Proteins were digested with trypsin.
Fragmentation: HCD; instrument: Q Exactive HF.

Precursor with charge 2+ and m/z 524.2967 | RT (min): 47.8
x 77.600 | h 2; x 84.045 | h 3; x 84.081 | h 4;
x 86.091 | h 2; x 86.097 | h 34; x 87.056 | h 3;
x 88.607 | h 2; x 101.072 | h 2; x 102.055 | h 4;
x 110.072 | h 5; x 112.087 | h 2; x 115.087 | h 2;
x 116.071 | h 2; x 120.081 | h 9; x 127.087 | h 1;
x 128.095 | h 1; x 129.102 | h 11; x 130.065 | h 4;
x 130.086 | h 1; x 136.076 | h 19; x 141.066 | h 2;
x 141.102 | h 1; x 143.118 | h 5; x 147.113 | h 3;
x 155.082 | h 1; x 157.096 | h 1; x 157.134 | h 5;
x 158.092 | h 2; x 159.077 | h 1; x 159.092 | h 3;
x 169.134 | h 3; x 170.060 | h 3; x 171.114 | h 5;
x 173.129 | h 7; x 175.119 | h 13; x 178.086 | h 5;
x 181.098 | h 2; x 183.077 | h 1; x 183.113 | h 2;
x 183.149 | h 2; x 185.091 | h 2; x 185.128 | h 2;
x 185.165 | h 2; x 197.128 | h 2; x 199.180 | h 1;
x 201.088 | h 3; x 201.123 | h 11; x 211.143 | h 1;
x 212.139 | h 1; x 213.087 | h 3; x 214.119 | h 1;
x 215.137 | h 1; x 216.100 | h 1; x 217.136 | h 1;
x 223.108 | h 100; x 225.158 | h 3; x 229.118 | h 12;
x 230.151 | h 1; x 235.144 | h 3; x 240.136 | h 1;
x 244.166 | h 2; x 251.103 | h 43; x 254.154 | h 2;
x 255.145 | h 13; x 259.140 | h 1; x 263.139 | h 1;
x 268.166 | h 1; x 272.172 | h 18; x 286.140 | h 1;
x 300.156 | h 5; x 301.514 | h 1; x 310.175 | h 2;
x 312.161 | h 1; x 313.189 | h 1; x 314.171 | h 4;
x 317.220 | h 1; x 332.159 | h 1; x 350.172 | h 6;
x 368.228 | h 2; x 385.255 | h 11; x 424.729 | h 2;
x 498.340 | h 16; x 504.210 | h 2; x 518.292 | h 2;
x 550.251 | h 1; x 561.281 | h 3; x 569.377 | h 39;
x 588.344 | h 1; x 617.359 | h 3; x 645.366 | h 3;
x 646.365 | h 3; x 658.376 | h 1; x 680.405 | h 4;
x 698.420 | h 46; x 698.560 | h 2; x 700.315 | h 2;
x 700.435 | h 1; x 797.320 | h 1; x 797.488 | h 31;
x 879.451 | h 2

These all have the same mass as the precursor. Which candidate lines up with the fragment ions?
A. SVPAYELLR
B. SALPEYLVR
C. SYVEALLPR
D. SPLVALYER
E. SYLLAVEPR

Best fit: C
b and y ions matched to peaks: 1 for A, 2 for B, 10 for C, 2 for D and 4 for E.

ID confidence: firm
Assigned peaks: Imm-E-H2O at 84.045; Imm-L/I at 86.097; Imm-E at 102.055; Imm-R-NH3 at 112.087; Imm-Y at 136.076; int(AL-CO) at 157.134; y_1-NH3 at 158.092; y_1 at 175.119; int(EA-H2O) at 183.077; int(LP-CO) at 183.149; int(AL) at 185.128; int(EA) at 201.088; int(VE-CO) at 201.123; int(LP) at 211.143; a_2 at 223.108; int(VE) at 229.118; int(YV-CO) at 235.144; b_2 at 251.103; y_2-NH3 at 255.145; int(YV) at 263.139; y_2 at 272.172; int(VEA) at 300.156; int(EAL) at 314.171; b_3-H2O at 332.159; b_3 at 350.172; y_3-NH3 at 368.228; y_3 at 385.255; y_4 at 498.340; b_5 at 550.251; y_5 at 569.377; y_6-H2O at 680.405; y_6 at 698.420; y_7 at 797.488